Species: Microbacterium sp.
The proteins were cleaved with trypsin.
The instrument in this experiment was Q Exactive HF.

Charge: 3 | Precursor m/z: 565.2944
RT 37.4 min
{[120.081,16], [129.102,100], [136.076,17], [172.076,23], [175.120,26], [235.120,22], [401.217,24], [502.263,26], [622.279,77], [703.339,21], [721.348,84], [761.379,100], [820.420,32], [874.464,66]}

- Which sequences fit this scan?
  HPAGMQVVLGTTTPER [99%]

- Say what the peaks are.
  175.12 y(1), 235.12 b(2), 401.22 y(3), 502.26 y(4), 622.28 b(6), 703.34 b(7)-H2O, 721.35 b(7), 761.38 y(7), 820.42 b(8), 874.46 y(8)

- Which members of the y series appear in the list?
  y1, y3, y4, y7 and y8.